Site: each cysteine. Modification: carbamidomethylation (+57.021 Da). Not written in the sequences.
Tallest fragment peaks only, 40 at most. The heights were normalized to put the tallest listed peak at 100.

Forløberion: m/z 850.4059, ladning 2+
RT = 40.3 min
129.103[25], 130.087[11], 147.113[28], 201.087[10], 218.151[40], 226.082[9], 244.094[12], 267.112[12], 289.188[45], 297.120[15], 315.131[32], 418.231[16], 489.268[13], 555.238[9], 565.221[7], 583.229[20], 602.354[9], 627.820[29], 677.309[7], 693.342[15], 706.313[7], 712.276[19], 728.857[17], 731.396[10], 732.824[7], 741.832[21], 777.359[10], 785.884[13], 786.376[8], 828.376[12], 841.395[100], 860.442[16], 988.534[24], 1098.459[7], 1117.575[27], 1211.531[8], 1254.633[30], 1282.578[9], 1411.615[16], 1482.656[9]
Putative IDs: {"ENAMHEKEELAEAAK": 0.99}
PTMs: none | Formula: C70H114N20O27S | Monoisotopic mass: 1698.7883 Da | Mass error: +5.3 ppm | Share of listed intensity explained: 96% | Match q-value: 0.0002 | From protein: FERM domain-containing protein (NEMVEDRAFT_v1g247943, A7SXF9) | Location: 410-424
Ions assigned:
129.103: y1-18
130.087: y1-17
147.113: y1
201.087: int. AE
218.151: y2
226.082: b2-18
244.094: b2
267.112: int. HE
289.188: y3
297.120: b3-18
315.131: b3
418.231: y4
489.268: y5
555.238: a5
565.221: b5-18
583.229: b5
602.354: y6
627.820: y11^2
693.342: y12^2
706.313: b12^2
712.276: b6
728.857: y13^2
731.396: y7
732.824: b13-18^2
741.832: b13^2
777.359: b14^2
785.884: y14^2
841.395: parent-18^2
860.442: y8
988.534: y9
1098.459: b9
1117.575: y10
1211.531: b10
1254.633: y11
1282.578: b11
1411.615: b12
1482.656: b13

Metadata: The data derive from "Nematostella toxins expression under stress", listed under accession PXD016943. The sample derives from Nematostella vectensis. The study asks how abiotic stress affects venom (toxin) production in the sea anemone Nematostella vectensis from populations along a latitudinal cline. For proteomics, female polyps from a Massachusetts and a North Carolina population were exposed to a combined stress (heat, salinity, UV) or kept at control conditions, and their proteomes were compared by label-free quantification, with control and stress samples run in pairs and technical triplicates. Experimental condition: material: whole polyps (3 females pooled); strain: North Carolina population; treatment: control (20 °C, normal conditions). The enzyme used for digestion was trypsin. MS2 spectra: HCD, acquired on Q Exactive.